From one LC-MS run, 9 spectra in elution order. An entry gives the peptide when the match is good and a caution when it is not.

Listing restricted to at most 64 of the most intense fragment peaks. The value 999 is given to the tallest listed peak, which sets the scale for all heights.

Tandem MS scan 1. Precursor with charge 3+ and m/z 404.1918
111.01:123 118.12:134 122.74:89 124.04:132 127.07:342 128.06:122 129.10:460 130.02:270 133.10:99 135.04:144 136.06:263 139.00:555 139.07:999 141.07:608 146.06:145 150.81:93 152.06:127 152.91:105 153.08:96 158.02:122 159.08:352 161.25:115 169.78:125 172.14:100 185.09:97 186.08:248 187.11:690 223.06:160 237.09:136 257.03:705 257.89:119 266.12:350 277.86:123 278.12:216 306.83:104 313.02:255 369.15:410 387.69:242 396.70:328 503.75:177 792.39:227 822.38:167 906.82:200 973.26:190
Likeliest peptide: none found

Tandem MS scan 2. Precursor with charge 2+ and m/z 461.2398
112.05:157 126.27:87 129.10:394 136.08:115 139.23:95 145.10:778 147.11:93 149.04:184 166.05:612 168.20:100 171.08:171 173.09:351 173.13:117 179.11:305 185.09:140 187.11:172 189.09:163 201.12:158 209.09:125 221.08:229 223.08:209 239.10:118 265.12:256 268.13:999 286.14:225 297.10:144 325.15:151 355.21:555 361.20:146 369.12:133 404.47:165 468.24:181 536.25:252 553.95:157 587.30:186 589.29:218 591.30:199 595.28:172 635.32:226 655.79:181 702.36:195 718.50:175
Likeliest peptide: not identified

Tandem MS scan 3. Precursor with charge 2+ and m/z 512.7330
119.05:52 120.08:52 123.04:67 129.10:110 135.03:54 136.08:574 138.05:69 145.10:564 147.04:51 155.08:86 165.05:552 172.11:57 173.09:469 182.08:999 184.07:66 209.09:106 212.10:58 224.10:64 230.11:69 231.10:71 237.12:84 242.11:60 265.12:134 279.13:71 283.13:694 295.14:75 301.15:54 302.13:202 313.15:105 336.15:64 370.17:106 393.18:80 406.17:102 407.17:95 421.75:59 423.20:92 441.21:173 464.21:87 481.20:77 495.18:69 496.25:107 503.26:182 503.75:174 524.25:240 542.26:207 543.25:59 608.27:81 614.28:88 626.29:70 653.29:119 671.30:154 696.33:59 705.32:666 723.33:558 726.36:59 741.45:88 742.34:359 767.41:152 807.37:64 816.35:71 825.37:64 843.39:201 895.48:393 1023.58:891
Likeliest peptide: TAEPGSAGATY (confidence 99%)
Mods: none; Error: +0.5 ppm; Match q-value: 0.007; Protein: Tapasin-related protein (TAPBPL, Q9BX59); Stretches of unproven order: T1-A2, G5-S6
Peaks accounted for:
182.08,y1
283.13,y2
705.32,y8-H2O
136.08,Imm-Y
145.10,a2
723.33,y8
173.09,b2
742.34,b9
302.13,b3
843.39,b10
441.21,internal PGSAGA
671.30,b8
265.12,y2-H2O
653.29,b8-H2O
370.17,internal PGSAG
313.15,internal PGSA
614.28,b7
464.21,y5-H2O
155.08,b2-H2O
608.27,y7-H2O
393.18,y4-H2O
626.29,y7
230.11,internal GAT
336.15,y3-H2O
825.37,b10-H2O
224.10,internal PGS-H2O
242.11,internal PGS
543.25,b6
212.10,internal GAT-H2O
301.15,internal AGAT

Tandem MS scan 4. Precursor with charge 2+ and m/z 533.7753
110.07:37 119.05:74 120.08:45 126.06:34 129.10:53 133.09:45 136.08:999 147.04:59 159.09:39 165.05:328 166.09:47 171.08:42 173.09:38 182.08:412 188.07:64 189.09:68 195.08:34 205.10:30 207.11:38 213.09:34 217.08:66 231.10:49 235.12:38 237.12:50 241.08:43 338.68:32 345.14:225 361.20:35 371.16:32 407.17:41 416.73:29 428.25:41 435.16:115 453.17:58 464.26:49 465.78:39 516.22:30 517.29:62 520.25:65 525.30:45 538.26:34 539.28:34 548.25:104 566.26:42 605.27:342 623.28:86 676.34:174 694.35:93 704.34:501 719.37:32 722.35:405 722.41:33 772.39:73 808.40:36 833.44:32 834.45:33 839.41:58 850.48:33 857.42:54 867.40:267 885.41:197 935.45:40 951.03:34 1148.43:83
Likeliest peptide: SEQGEKLYL (confidence 35%)
Peaks accounted for:
136.08,Imm-Y
345.14,b3
772.39,b7
189.09,a2
217.08,b2
428.25,internal GEKL
935.45,b8
850.48,y7
722.41,y6
833.44,y7-NH3
416.73,y7-H2O²⁺
Probably mixed in: EEGHIGVYY, charge 2, m/z 533.75; its peaks: y1 182.08, b4 453.17, b5 566.26, b6 623.28, b7 722.35, y7 808.40, b8 885.41

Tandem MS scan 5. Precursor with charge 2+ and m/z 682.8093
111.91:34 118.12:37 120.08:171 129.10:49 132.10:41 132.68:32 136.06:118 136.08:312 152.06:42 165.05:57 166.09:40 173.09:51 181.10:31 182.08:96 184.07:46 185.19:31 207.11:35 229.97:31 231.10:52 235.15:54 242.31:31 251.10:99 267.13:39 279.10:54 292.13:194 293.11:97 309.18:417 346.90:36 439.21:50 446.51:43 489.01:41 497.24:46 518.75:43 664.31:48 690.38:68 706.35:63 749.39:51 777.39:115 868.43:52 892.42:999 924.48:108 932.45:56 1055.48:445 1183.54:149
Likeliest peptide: GEFRSSIDYQY (confidence 95%)
Mods: none; Error: -0.3 ppm; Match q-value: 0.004; Protein: CCR4-NOT transcription complex subunit 8 (CNOT8, Q9UFF9); Stretches of unproven order: G1-S6
Peaks accounted for:
892.42,b8
1055.48,b9
136.08,Imm-Y
292.13,y2-H2O
120.08,Imm-F
1183.54,b10
777.39,b7
251.10,internal DY-CO
293.11,y2-NH3
182.08,y1
279.10,internal DY
749.39,a7
664.31,b6

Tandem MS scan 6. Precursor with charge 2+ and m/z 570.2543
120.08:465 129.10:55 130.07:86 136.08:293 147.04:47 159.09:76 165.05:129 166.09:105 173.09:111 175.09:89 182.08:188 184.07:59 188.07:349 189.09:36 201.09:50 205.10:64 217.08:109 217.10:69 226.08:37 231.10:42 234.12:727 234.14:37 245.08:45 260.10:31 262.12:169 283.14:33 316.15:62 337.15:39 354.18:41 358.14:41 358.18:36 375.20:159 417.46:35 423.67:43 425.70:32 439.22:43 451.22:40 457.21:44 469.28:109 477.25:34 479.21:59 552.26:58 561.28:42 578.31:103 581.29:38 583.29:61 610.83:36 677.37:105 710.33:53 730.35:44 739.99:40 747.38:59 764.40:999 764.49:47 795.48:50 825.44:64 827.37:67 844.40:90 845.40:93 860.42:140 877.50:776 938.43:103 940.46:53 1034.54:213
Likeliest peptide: none found

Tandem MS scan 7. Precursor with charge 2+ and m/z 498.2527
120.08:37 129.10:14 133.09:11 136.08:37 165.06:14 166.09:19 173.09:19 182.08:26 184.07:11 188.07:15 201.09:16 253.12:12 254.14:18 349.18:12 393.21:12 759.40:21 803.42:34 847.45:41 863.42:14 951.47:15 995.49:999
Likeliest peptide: unknown

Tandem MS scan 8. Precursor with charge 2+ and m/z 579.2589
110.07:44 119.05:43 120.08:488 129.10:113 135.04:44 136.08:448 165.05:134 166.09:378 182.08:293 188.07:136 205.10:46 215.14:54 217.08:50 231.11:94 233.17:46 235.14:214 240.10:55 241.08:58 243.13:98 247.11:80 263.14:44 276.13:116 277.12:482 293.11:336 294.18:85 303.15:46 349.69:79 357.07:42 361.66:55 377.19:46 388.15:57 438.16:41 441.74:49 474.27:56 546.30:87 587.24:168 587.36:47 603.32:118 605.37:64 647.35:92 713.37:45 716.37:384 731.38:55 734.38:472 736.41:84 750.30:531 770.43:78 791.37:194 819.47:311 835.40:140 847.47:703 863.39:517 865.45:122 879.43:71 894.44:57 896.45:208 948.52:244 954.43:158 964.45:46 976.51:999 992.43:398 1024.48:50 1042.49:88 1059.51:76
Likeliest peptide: DAREDYIEF (confidence 95%)
Mods: none; Error: -0.4 ppm; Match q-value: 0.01; Protein: Prolow-density lipoprotein receptor-related protein 1 (LRP1, Q07954); Stretches of unproven order: D1-D5
Peaks accounted for:
750.30,b6
863.39,b7
120.08,Imm-F
277.12,y2-H2O
136.08,Imm-Y
992.43,b8
166.09,y1
587.24,b5
835.40,a7
1024.48,y8-H2O
Probably mixed in: VYKTIMEQF, charge 2, m/z 579.80; its peaks: b2 263.14, b5 605.37, b6 736.41, b7 865.45, y7 896.45, y8 1059.51

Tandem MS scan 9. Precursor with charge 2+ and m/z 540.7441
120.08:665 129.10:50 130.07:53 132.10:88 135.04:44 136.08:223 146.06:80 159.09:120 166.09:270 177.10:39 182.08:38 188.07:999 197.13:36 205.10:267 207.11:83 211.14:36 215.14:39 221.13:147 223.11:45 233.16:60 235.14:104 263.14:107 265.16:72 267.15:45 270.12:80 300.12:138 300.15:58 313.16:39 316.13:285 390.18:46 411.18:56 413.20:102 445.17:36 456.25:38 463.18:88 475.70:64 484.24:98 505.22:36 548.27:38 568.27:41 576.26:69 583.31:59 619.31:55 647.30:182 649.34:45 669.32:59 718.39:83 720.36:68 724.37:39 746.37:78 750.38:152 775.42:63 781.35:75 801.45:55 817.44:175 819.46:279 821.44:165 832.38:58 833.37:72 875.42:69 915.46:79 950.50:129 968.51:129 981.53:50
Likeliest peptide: unassigned
Part of the spectrum fits: YPSDIAVEW, charge 2, m/z 540.26; its peaks: y1 205.10, b4 463.18, b5 576.26, b6 647.30, b7 746.37, b8 875.42

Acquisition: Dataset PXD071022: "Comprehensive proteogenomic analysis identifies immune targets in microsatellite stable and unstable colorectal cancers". Sample from Homo sapiens. Conditions of this sample: material: primary tumor tissue (sigmoid colon); clinical group: colon adenocarcinoma; extract: HLA class I peptides (W6/32 immunoprecipitation). The peptides were not produced by a protease digestion step. Run on Orbitrap Ascend.